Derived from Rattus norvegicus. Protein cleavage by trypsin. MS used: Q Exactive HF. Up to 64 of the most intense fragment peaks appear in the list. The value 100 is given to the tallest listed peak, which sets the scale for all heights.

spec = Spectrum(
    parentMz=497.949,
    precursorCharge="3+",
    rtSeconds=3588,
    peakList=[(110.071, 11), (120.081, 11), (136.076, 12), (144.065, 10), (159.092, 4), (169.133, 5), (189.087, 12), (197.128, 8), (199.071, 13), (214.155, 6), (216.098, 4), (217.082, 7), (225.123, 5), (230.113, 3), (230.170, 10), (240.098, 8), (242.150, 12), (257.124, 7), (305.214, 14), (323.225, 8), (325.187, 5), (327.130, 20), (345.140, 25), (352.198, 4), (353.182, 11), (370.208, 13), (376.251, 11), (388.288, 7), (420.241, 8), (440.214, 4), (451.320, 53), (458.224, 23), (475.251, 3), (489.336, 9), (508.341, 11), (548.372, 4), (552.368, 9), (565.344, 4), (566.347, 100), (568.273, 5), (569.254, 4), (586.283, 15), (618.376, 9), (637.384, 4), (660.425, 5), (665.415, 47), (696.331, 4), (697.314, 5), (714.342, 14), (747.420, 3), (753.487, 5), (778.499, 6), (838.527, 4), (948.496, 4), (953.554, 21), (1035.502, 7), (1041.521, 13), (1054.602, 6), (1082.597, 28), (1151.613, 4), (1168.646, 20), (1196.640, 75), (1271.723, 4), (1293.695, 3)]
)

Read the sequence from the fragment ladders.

The precursor ion at m/z 497.949 carries charge 3+, so its neutral mass is 1490.825 Da.

y ions read from the C-terminal end; the starting point is water plus a proton (19.018):
y1 451.320: +432.302 = K(+304.21)
y2 566.347: +115.027 = D
y3 665.415: +99.068 = V
y4 778.499: +113.084 = L/I
Step from the final y ion to the whole peptide (MH+): 713.33 = an open gap

Beginning at a proton (1.007), read the b ions from the N-terminus:
b2 217.082: +216.075 = a gap, perhaps D + T, or E + S
b3 345.140: +128.058 = Q
b4 458.224: +113.084 = L/I
b5 586.283: +128.059 = Q
b6 714.342: +128.059 = Q
b(n) 1041.521: +327.179 = an open gap
MH+ minus water minus the last b ion: 432.30 = K(+304.21)

Reading, N- to C-terminus: <gap 216.075>QLQQLVDK[TMTpro] (unresolved stretches are given as masses). Read L as L or I.

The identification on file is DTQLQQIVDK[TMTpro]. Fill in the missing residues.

Gap 216.075 -> DT (216.075)
Total: 1490.827 Da calculated, 1490.825 Da from the precursor.

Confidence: very high, 99%
Marked peaks: 189.087: a2, 199.071: b2-H2O, 214.155: int. QL-CO, 217.082: b2, 230.113: int. TQ, 242.150: int. QL, 257.124: int. QQ, 305.214: intact tag, 327.130: b3-H2O, 345.140: b3, 370.208: int. QLQ, 440.214: b4-H2O, 451.320: y1, 458.224: b4, 565.344: y7-H2O++, 566.347: y2, 568.273: b5-H2O, 569.254: b5-NH3, 586.283: b5, 665.415: y3, 696.331: b6-H2O, 697.314: b6-NH3, 714.342: b6, 778.499: y4, 1041.521: b9